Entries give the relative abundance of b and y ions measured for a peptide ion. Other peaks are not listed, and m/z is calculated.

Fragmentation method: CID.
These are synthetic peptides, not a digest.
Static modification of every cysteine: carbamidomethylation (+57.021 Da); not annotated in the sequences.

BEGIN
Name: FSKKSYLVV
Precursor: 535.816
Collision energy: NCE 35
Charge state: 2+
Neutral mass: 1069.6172
     mass intensity     label
-----------------------------
 217.1547      1000        y2
 235.1077       800        b2
 363.2027       100        b3
 418.7657       800      y7++
 427.7422       700      b7++
 462.2816       600      y8++
 477.2764     10000      b8++
 491.2976       500        b4
 493.3021       200        y4
 578.3297       100        b5
 708.4291       500        y6
 741.3930       600        b6
 836.5240       500        y7
 854.4771      1600        b7
 953.5455       400        b8
END

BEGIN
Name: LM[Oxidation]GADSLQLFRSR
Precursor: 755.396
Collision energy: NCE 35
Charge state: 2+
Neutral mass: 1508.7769
     mass intensity     label
-----------------------------
 504.2122     10000        b5
 591.2443       769        b6
 698.8537      3845     y12++
 704.3284       769        b7
 832.3869      1538        b8
 945.4710       769        b9
1006.5792      1538        y8
1335.6726       769       b12
END

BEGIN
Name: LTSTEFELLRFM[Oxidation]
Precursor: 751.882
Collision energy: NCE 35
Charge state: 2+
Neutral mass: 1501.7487
     mass intensity     label
-----------------------------
 313.1216      4500        y2
 469.2228     10000        y3
 532.2613       700        b5
 582.3068      4299        y4
 595.8244       600     b10++
 601.2997       200      y9++
 644.8157       600     y10++
 669.3586       400     b11++
 679.3297       500        b6
 695.3909      3101        y5
 808.3723       700        b7
 824.4335      2400        y6
 921.4564      1899        b8
 971.5019      4800        y7
1034.5404      3201        b9
1100.5444       900        y8
1190.6416      9199       b10
1201.5922       500        y9
1288.6241       900       y10
1337.7100      1801       b11
END

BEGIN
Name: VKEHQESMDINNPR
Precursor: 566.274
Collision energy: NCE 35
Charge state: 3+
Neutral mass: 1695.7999
     mass intensity     label
-----------------------------
 175.1190       597        y1
 228.1707       448        b2
 272.1717      1791        y2
 307.1745       298      y5++
 311.6690       298      b5++
 357.2133       298        b3
 364.6879       298      y6++
 376.1903      1343      b6++
 386.2146      1940        y3
 419.7063      2537      b7++
 430.2082       746      y7++
 473.7242       746      y8++
 485.2266      4180      b8++
 494.2722      1493        b4
 500.2576      9106        y4
 538.2455       895      y9++
 542.7401     10000      b9++
 599.2820      4775     b10++
 602.2748       597     y10++
 613.3416      4924        y5
 622.3307       597        b5
 656.3035      1343     b11++
 670.8042       895     y11++
 713.3250      2090     b12++
 728.3686      7314        y6
 735.3255      2686     y12++
 751.3734       895        b6
 761.8514       895     b13++
 799.3730      1194     y13++
 838.4053       597        b7
 859.4091      1642        y7
 946.4411      1343        y8
 969.4459       597        b8
1075.4836       448        y9
1084.4728       895        b9
END